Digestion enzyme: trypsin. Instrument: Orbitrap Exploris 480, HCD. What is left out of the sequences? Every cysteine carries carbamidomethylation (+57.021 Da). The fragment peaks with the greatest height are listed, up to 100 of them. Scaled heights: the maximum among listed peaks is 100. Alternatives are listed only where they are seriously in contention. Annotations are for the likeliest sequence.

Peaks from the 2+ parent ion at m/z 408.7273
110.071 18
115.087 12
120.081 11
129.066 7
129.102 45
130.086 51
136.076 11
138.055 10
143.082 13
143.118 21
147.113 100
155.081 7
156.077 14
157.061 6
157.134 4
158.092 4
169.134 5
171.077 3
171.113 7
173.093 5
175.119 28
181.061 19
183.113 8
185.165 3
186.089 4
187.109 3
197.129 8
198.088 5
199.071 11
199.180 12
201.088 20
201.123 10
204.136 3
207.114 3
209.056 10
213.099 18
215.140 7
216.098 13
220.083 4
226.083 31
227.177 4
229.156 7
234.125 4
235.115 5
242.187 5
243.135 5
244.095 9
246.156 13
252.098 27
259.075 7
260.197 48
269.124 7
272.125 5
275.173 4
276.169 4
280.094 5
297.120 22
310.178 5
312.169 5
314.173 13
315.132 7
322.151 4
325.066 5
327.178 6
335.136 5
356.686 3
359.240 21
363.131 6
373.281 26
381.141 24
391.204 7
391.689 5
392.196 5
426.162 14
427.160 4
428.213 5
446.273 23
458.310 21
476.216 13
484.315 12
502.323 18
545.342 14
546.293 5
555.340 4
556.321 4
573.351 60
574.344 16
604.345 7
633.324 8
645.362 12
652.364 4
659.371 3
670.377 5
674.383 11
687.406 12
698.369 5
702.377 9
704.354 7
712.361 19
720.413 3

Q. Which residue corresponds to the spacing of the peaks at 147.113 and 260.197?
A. That is a gap of 113.084, so it matches leucine or isoleucine (L/I) (residue mass 113.084).

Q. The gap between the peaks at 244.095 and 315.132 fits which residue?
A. The observed gap, 71.037, agrees with the residue mass of alanine (A), 71.037.

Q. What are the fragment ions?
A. 147.113 is y1 | 260.197 is y2 | 373.281 is y3 | 502.323 is y4 | 687.406 is y6 | 244.095 is b2 | 315.132 is b3 | 129.102 is y1-H2O | 130.086 is y1-NH3 | 242.187 is y2-H2O | 484.315 is y4-H2O | 670.377 is y6-NH3 | 226.083 is b2-H2O | 297.120 is b3-H2O | 426.162 is b4-H2O | 216.098 is a2 | 314.173 is internal-AEI | 428.213 is internal-NAEI

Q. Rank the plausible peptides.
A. ENAEIIK
Conf.: 0.99

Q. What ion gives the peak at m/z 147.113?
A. Assignment for m/z 147.113: y1, i.e. the last residue (K), charge 1+.